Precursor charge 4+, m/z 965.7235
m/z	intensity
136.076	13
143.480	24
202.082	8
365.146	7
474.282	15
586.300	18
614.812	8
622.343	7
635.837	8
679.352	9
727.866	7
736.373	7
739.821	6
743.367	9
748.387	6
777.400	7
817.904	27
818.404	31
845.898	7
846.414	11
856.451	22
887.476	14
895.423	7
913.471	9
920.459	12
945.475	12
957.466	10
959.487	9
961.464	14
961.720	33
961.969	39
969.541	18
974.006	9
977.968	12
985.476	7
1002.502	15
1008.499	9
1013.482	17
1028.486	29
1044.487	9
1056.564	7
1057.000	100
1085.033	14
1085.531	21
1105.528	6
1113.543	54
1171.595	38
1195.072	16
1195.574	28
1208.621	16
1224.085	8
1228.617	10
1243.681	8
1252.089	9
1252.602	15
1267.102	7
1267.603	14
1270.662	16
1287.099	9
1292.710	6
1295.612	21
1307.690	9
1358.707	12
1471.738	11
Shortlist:
#1 ATDLRADLLSDVSNYISADD[Carbamidomethyl]TAHDLKDANIDWLR, 0.50
#2 ATDLRADLLSDVSNYISADDTAH[Carbamidomethyl]DLKDANIDWLR, 0.10
#3 ATDLRADLLSDVSNYISAD[Carbamidomethyl]DTAHDLKDANIDWLR, 0.10
Peak labels (top candidate):
136.076	13	imm. Y
143.480	24	n/a
202.082	8	internal-SN
365.146	7	internal-SNY
474.282	15	y3
586.300	18	b11²⁺
614.812	8	n/a
622.343	7	y10²⁺
635.837	8	b12²⁺
679.352	9	b13²⁺
727.866	7	b14-NH3²⁺
736.373	7	b14²⁺
739.821	6	n/a
743.367	9	b7
748.387	6	y12²⁺
777.400	7	n/a
817.904	27	b15²⁺
818.404	31	b15²⁺ iso1
845.898	7	n/a
846.414	11	n/a
856.451	22	b8
887.476	14	y7
895.423	7	n/a
913.471	9	n/a
920.459	12	y15²⁺
945.475	12	n/a
957.466	10	n/a
959.487	9	n/a
961.464	14	precursor-NH3⁴⁺
961.720	33	precursor-NH3⁴⁺ iso1
961.969	39	precursor-NH3⁴⁺ iso2
969.541	18	b9
974.006	9	n/a
977.968	12	y16²⁺
985.476	7	y8-NH3
1002.502	15	y8
1008.499	9	n/a
1013.482	17	y17²⁺
1028.486	29	n/a
1044.487	9	n/a
1056.564	7	b10
1057.000	100	y18²⁺
1085.033	14	n/a
1085.531	21	n/a
1105.528	6	n/a
1113.543	54	y19²⁺
1171.595	38	b11
1195.072	16	y20²⁺
1195.574	28	y20²⁺ iso1
1208.621	16	n/a
1224.085	8	n/a
1228.617	10	n/a
1243.681	8	y10
1252.089	9	y21²⁺
1252.602	15	y21²⁺ iso1
1267.102	7	n/a
1267.603	14	n/a
1270.662	16	b12
1287.099	9	y22-NH3²⁺
1292.710	6	n/a
1295.612	21	y22²⁺
1307.690	9	n/a
1358.707	12	y11
1471.738	11	b14

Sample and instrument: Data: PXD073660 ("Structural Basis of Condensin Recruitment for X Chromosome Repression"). This sample is of Caenorhabditis elegans origin. Sample details: treatment: BS3 cross-linking; dose: 0.5 mM BS3; extract: in-gel trypsin digest of cross-linked bands. Proteins were cut into peptides with trypsin. Instrument | Orbitrap Ascend.